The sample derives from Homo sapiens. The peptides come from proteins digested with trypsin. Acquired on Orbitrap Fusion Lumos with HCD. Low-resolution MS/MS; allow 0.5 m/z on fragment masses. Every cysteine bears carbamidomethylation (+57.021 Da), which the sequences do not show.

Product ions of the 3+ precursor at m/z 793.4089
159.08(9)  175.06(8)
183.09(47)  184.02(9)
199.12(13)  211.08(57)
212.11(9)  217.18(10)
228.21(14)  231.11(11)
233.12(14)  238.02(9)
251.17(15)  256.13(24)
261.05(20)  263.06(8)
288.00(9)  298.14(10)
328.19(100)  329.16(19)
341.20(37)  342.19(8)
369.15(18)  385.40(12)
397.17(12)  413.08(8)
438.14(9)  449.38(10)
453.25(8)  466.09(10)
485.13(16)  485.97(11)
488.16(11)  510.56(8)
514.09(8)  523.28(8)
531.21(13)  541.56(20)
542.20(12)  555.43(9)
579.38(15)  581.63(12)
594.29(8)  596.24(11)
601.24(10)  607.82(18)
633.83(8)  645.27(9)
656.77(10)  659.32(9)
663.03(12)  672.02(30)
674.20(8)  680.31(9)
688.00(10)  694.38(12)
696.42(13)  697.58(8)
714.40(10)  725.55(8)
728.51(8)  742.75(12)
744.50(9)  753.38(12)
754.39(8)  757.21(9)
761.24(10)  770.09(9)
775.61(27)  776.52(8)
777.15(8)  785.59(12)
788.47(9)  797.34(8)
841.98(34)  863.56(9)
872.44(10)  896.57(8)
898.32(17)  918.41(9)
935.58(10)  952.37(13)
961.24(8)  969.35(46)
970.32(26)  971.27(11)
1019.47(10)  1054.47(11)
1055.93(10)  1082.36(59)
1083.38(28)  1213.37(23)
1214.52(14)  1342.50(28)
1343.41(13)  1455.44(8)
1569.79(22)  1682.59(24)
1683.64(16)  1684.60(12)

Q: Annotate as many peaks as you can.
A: 231.11 (y2), 328.19 (y3), 696.42 (y7), 251.17 (b2), 898.32 (b8), 485.13 (b9^2+), 1082.36 (b10), 1342.50 (b12), 672.02 (b12^2+), 728.51 (b13^2+), 1569.79 (b14), 785.59 (b14^2+), 841.98 (b15^2+), 453.25 (y9-H2O^2+), 233.12 (b2-H2O), 952.37 (b9-NH3), 1054.47 (a10), 969.35 (b9 or b18^2+), 1083.38 (b10 isotope), 1343.41 (b12 isotope)

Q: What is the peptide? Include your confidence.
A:
  HLEGMSDQAIMELNLPTGIPIV, probability 99%

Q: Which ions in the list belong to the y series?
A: y2, y3 and y7.